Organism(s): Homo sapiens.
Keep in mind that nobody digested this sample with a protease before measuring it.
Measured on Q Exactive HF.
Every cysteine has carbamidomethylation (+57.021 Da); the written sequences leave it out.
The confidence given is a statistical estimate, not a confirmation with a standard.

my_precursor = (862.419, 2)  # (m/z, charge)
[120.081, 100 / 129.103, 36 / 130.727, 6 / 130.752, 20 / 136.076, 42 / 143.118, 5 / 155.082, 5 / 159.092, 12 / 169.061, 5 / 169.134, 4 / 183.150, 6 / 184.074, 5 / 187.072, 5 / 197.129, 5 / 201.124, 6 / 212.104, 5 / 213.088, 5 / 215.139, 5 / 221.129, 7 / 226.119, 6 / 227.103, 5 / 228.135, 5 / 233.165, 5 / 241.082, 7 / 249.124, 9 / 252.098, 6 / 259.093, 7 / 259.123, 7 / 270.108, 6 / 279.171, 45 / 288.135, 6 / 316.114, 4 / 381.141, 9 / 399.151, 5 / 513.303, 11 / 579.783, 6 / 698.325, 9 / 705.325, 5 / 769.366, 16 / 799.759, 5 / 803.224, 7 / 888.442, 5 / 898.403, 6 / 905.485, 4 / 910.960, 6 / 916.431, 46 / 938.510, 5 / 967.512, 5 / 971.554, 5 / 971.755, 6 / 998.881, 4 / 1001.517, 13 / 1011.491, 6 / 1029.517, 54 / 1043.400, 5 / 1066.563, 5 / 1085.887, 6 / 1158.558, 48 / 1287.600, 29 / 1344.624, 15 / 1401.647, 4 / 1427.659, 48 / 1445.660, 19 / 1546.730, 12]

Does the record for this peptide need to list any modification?
Modifications to report: none.

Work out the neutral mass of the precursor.
A neutral mass of 1722.823 Da follows from (m/z − 1.00728) × 2.

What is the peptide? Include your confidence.
1) LNGFHEAFIEEGTFL, probability 99%

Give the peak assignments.
120.081 immonium F
169.061 int EG-H2O
187.072 int EG
221.129 int TF-CO
228.135 b2
241.082 int EE-H2O
249.124 int TF
259.093 int EE
279.171 y2
316.114 int EEG
579.783 b10²⁺
698.325 b6
769.366 b7
888.442 a8
916.431 b8
1001.517 a9
1029.517 b9
1158.558 b10
1287.600 b11
1344.624 b12
1427.659 b13-H2O
1445.660 b13

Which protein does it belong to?
S-adenosylmethionine synthase isoform type-2 (MAT2A, P31153), residues 5 to 19.